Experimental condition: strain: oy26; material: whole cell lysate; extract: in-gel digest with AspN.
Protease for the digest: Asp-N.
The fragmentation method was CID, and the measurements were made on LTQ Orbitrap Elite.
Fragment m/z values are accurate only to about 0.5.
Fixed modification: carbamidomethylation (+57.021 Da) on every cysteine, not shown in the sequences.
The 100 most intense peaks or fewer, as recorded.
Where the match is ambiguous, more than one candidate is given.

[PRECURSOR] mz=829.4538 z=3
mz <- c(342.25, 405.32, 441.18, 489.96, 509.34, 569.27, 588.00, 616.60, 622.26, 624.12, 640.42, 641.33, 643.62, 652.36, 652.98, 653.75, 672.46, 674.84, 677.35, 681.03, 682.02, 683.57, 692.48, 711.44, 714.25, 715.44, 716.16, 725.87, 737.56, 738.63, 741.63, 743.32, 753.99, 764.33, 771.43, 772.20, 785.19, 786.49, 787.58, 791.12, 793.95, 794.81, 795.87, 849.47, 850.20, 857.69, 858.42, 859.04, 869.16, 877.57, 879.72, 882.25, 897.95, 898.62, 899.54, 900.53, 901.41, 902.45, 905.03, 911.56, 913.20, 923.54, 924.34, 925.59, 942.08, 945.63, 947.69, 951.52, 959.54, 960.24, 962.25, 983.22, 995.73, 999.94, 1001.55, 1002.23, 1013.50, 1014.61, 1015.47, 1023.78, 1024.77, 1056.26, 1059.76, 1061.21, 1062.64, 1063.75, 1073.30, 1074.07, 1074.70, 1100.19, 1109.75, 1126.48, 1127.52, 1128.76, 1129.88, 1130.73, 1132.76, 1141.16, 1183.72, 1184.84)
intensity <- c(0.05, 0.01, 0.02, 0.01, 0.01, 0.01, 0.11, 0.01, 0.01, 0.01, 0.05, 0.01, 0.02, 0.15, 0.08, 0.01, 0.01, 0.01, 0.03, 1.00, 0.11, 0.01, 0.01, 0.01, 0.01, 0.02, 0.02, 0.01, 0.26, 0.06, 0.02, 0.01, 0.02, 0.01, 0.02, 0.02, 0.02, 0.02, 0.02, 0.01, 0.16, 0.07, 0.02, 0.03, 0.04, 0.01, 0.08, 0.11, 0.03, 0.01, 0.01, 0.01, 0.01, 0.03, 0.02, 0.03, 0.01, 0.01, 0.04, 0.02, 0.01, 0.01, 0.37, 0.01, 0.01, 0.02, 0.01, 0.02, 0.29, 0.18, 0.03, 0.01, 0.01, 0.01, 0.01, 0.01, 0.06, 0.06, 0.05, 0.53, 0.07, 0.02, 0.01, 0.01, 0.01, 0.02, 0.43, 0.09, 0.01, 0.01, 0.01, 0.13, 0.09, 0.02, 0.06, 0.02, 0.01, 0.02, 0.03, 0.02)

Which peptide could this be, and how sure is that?
DLIVQAMELLGEPVGIVYSRQR
Confidence in the match: 99%

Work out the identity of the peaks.
342.25: b3
588.00: y10++
640.42: b6
641.33: b6 M+1
652.36: y11++
681.03: y12++
737.56: y13++
793.95: y14++
849.47: y15-H2O++
858.42: y15++
900.53: b8
901.41: b8 M+1
924.34: y16++
959.54: y17++
1013.50: b9
1023.78: y18++
1073.30: y19++
1126.48: b10
1127.52: b10 M+1
1129.88: y20++
1183.72: b11
1184.84: b11 M+1